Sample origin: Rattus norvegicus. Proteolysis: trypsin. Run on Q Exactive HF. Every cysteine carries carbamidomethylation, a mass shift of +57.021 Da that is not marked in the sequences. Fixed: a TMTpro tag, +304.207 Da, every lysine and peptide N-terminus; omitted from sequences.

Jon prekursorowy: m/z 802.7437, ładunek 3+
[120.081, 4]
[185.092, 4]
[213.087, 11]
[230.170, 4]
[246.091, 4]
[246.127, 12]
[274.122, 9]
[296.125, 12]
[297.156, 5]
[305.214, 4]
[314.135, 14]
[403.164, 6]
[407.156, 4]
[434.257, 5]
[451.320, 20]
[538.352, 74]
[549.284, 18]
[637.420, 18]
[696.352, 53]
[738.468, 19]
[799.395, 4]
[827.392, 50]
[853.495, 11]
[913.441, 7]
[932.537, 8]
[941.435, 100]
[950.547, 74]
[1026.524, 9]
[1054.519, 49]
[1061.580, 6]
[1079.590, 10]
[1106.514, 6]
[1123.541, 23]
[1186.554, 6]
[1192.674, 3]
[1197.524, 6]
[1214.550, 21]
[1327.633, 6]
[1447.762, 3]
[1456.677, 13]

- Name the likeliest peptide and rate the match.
  EDFMNICIEPDTVSK, 99%

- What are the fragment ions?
  120.08 immonium F
185.09 internal PD-CO
213.09 internal PD
246.09 internal MN
246.13 internal IC-CO
274.12 internal IC
296.13 internal PDT-H2O
305.21 tag ion
314.14 internal PDT
403.16 internal CIE
434.26 b1
451.32 y1
538.35 y2
549.28 b2
637.42 y3
696.35 b3
738.47 y4
799.40 a4
827.39 b4
853.50 y5
913.44 a5
932.54 y6-H2O
941.44 b5
950.55 y6
1026.52 a6
1054.52 b6
1061.58 y7-H2O
1079.59 y7
1186.55 a7
1192.67 y8
1197.52 b7-NH3
1214.55 b7
1327.63 b8
1456.68 b9

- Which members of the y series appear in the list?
  y1, y2, y3, y4, y5, y6, y7 and y8.

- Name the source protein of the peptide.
  Acylglycerol kinase, mitochondrial (Agk, D3Z9L0), residues 396 to 410.

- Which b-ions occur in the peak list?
  b1, b2, b3, b4, b5, b6, b7, b8 and b9.